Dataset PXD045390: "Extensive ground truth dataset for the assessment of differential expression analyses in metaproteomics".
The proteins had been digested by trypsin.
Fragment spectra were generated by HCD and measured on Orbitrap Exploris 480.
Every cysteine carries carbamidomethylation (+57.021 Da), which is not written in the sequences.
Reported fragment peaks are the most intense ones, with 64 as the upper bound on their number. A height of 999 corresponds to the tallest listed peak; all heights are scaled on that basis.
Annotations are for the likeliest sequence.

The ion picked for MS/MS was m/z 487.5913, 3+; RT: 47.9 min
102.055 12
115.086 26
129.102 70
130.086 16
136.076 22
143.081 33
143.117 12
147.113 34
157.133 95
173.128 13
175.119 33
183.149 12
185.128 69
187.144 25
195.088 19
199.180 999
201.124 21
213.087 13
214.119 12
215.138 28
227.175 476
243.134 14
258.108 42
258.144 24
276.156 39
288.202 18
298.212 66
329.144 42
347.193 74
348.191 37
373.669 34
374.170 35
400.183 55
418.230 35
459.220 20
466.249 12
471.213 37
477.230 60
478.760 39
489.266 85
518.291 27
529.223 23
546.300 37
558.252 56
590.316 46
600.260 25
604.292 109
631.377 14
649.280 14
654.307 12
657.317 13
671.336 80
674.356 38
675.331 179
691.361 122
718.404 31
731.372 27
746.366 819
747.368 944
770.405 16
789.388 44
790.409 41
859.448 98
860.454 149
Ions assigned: E immonium 102.055 | y1-H2O 129.102 | y1-NH3 130.086 | y1 147.113 | y3 348.191 | y4-H2O 459.220 | y4 477.230 | b5 558.252 | y5 590.316 | b6-NH3 654.307 | b6 671.336 | y6 691.361 | b7 770.405
ID: NGKEEIVTLENSK [90%]
Chemical formula: C61H105N17O24; Theoretical neutral mass: 1459.7518 Da; Matched intensity: 10%; Cleavages seen: 7 of 12; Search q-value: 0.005; Order not shown by the fragments: N1-E5, N11-S12
Probably mixed in: LLAADAAAEK (2+, m/z 486.77): b2 227.175 | y2 276.156 | b3 298.212 | y3 347.193 | y4 418.230 | y5 489.266 | y6 604.292 | y7 675.331 | y8 746.366 | y9 859.448